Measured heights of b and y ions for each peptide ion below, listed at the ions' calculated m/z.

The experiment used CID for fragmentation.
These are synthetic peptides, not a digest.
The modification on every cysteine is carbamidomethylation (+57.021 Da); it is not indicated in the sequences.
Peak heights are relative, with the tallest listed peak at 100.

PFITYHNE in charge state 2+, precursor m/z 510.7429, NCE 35
245.128 65 b2
262.103 9 y2
358.213 20 b3
380.195 8 b6^2+
388.682 2 y6^2+
399.162 13 y3
437.216 33 b7^2+
459.260 8 b4
462.217 1 y7^2+
562.226 17 y4
622.324 3 b5
663.273 60 y5
759.382 22 b6
776.357 100 y6
873.425 2 b7
923.426 16 y7

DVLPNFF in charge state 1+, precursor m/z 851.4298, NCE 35
313.155 2 y2
524.250 100 y4
539.282 2 b5
637.334 14 y5
686.351 52 b6

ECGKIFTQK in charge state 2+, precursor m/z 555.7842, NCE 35
376.219 33 y3
491.263 100 y8^2+
523.287 100 y4
636.372 67 y5
821.488 50 y7
964.456 17 b8

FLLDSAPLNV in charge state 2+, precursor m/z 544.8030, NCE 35
232.129 9 y2
261.160 7 b2
345.213 2 y3
374.244 5 b3
442.266 100 y4
489.271 22 b4
513.303 20 y5
576.303 16 b5
600.335 21 y6
647.340 100 b6
715.362 5 y7
744.393 3 b7
828.446 4 y8
857.477 19 b8
971.520 19 b9

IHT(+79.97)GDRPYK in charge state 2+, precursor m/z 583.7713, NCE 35
245.096 4 b4^2+
251.150 100 b2
282.169 2 y4^2+
302.610 2 b5^2+
310.176 3 y2
339.682 4 y5^2+
368.193 1 y6^2+
407.229 30 y3
429.187 3 b7^2+
432.164 21 b3
458.700 4 y7^2+
489.186 87 b4
510.719 16 b8^2+
527.229 48 y8^2+
563.330 48 y4
604.213 34 b5
678.357 3 y5
735.378 69 y6
760.314 29 b6
916.392 47 y7
1020.430 7 b8

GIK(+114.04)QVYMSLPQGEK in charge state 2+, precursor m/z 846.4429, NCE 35
276.155 2 y2
333.177 6 y3
413.251 23 b3
445.226 1 y8^2+
461.235 2 y4
467.744 2 b7^2+
526.758 1 y9^2+
541.309 10 b4
558.288 100 y5
567.802 2 b9^2+
576.292 2 y10^2+
640.378 26 b5
671.372 24 y6
680.358 1 b11^2+
708.869 3 b12^2+
758.404 55 y7
761.390 90 y12^2+
773.390 9 b13^2+
803.441 33 b6
817.932 12 y13^2+
889.445 46 y8
934.482 23 b7
1021.514 17 b8
1052.508 87 y9
1134.598 62 b9
1151.577 38 y10
1231.650 1 b10
1279.635 41 y11
1359.709 5 b11
1416.730 3 b12
1545.773 3 b13